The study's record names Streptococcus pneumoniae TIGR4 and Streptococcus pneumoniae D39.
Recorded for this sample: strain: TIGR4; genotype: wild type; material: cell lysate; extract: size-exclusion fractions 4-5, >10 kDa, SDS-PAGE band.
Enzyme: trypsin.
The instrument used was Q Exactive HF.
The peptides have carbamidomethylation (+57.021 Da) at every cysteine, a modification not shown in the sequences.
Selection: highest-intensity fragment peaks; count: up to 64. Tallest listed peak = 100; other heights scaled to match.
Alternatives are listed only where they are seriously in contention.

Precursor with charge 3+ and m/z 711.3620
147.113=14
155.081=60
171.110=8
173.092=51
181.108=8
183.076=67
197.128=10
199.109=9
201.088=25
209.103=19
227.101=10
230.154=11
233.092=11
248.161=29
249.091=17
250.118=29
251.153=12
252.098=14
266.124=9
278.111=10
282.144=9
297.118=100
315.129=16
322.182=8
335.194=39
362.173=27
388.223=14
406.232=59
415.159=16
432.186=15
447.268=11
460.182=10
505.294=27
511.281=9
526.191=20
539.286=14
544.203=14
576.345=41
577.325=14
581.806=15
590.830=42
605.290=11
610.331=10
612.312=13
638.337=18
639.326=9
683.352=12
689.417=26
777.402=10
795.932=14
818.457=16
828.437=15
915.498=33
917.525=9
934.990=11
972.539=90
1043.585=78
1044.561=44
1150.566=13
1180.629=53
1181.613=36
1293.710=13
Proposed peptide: EANYTM(+15.99)LLHAGPEIAVASTK
Match confidence: about even, 50%
Competing matches: EANYTM(+15.99)ILHAGPEIAVASTK (about even, 50%)
Mass alone cannot separate the I and L versions.
Interpreted peaks, taking the likeliest candidate: 297.118 (b3-H2O); 972.539 (y10); 1043.585 (y11); 183.076 (b2-H2O); 155.081 (int GP); 406.232 (y4); 1180.629 (y12); 173.092 (a2); 590.830 (y12++); 576.345 (y6); 335.194 (y3); 915.498 (y9); 248.161 (y2); 362.173 (int TM(+15.99)L); 505.294 (y5); 689.417 (y7); 201.088 (b2); 209.103 (int HA); 249.091 (int TM(+15.99)); 315.129 (b3); 818.457 (y8); 581.806 (y12-H2O++); 147.113 (y1); 388.223 (y4-H2O); 1293.710 (y13); 230.154 (y2-H2O); 227.101 (int PE); 460.182 (b4-H2O); 266.124 (int HAG); 199.109 (int PE-CO); 181.108 (int HA-CO)